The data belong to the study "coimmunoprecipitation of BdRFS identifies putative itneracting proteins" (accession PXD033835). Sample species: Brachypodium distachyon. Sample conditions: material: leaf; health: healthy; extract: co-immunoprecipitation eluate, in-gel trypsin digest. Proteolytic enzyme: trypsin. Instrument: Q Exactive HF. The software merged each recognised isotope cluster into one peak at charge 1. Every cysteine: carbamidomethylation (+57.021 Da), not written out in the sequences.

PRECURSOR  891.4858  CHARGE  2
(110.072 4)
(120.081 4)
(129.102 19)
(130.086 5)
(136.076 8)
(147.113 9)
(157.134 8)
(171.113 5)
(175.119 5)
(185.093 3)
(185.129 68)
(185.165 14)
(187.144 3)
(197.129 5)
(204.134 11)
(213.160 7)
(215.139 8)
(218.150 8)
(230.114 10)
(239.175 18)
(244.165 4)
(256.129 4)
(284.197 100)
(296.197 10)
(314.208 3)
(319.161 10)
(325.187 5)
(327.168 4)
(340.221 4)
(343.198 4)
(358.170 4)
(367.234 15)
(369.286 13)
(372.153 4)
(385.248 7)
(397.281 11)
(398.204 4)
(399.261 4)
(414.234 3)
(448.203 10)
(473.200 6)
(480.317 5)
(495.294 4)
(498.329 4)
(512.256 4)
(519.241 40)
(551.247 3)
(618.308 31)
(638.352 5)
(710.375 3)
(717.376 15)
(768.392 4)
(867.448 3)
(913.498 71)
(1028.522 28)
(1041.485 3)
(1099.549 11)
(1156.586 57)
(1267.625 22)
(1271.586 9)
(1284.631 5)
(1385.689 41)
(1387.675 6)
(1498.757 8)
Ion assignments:
y1 147.113
y2 204.134
y3 319.161
y4 448.203
y5 519.241
y6 618.308
y7 717.376
y9 913.498
y10 1028.522
y12 1156.586
y13 1284.631
y14 1385.689
b2 185.129
b3 284.197
b4 397.281
b5 498.329
y1-18 129.102
y1-17 130.086
y13-17 1267.625
b5-18 480.317
a2 157.134
a4 369.286
int AV 171.113
int VI-28 185.165
int IT-28 187.144
int PV 197.129
int VI 213.160
int IT 215.139
int TQ 230.114
int PVV 296.197
int VIT 314.208
int ITQ-18 325.187
int ITQ 343.198
int TQGA 358.170
int QGAD 372.153
Leading candidate: IAVITQGADPVVVAEDGK
Confidence: high, 99%
Alternatives: none in contention
Precursor error: -0.0 ppm
Explained intensity: 80%
Protein match: Adenosine kinase (LOC100838929, I1IBR3)
Location: 261-278
Species: Brachypodium distachyon
Neutral mass: 1780.957 Da
Order taken from the database: I1-A2, G7-A8, P10-V11